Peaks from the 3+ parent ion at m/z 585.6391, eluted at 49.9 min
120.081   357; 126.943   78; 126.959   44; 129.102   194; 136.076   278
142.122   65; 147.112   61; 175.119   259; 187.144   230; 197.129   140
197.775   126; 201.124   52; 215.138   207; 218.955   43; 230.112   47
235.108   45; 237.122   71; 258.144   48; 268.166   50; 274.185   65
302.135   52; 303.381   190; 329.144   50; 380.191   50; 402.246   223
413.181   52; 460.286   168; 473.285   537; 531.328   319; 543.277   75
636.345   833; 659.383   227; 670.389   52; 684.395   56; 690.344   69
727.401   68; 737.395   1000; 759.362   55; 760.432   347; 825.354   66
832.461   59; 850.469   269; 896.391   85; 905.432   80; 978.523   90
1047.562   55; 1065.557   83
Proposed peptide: ITAEQFSQLTYAQVR
Probability correct: 99%
Competing matches: -
PTMs: none
Chemical formula: C78H123N21O25
Precursor mass error: -2.5 ppm
Share of listed intensity explained: 67%
Cleavages seen: 11 of 14
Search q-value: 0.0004
Cleavage: one end was not made by the enzyme
Residues the ladder does not order: I1-T2, A3-Q5
Assigned peaks: y6 at 737.395, y5 at 636.345, y4 at 473.285, imm. F at 120.081, imm. Y at 136.076, y7 at 850.469, y1 at 175.119, a2 at 187.144, y3 at 402.246, b2 at 215.138, b2-H2O at 197.129, y8 at 978.523, y9 at 1065.557, b8 at 905.432, b5 at 543.277, b6 at 690.344, y2 at 274.185, y7-H2O at 832.461, y9-H2O at 1047.562, b7-H2O at 759.362, int. TAE at 302.135, b3-H2O at 268.166, int. AEQ at 329.144, int. FS at 235.108

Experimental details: Cleaved with trypsin. Fragmentation: HCD.